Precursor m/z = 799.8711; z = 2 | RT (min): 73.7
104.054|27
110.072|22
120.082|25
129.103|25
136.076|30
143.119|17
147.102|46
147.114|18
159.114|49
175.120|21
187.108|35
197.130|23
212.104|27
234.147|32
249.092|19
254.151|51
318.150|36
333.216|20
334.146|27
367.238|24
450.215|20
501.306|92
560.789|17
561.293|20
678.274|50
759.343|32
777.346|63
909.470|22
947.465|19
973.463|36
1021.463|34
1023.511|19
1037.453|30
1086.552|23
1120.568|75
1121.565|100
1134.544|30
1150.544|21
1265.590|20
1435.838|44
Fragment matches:
* 175.120 = y1 +R
* 450.215 = y4 +SGM
* 1021.463 = y9
* 1134.544 = y10 +I
* 1265.590 = y11 +M
* 187.108 = b2 +SV
* 334.146 = b3 +M[Oxidation]
* 159.114 = a2
* 104.054 = Imm-M
Best match: SVM[Oxidation]MIDDLLDSGMR
Confidence: 80%
Other contenders: SVMM[Oxidation]IDDLLDSGMR, 10%
The peaks do not settle the modification site.
Source protein: Altered inheritance of mitochondria protein 18, mitochondrial (AIM18, P38884)
Location: 184-197
Organism: Saccharomyces cerevisiae
Precursor neutral mass: 1597.728 Da

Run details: The sample is from Saccharomyces cerevisiae. Conditions of this sample: material: mitochondria; genotype: fmp40 deletion; method: Orbitrap Exploris 480, DDA positive mode. For digestion, trypsin was used. Fragmented by HCD.